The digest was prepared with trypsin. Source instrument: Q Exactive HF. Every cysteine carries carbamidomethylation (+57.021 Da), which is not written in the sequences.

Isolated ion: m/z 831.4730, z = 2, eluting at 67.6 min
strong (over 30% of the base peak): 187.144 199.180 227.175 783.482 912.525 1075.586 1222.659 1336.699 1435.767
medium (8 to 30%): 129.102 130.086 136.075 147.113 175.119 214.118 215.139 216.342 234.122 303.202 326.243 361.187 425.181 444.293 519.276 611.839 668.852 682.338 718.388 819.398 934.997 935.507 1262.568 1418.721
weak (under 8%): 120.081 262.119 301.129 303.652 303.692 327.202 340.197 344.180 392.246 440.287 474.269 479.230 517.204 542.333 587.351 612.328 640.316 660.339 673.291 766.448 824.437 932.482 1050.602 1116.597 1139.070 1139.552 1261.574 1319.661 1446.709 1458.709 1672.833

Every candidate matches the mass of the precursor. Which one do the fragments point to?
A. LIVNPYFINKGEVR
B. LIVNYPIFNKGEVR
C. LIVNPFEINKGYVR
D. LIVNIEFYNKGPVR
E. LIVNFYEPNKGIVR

Pick E, LIVNFYEPNKGIVR.

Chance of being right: 0.99
Peak labels:
175.12 y1+
444.29 y4+
783.48 y7+
392.25 y7++
912.53 y8+
1075.59 y9+
1222.66 y10+
611.84 y10++
1336.70 y11+
668.85 y11++
1435.77 y12+
718.39 y12++
227.18 b2+
326.24 b3+
440.29 b4+
587.35 b5+
766.45 y7-NH3+
1319.66 y11-NH3+
660.34 y11-NH3++
199.18 a2+
214.12 internal VN
234.12 internal NF-CO
262.12 internal NF
327.20 internal IVN
340.20 internal PNK
361.19 internal VNF
425.18 internal NFY
474.27 internal IVNF
120.08 immonium F
136.08 immonium Y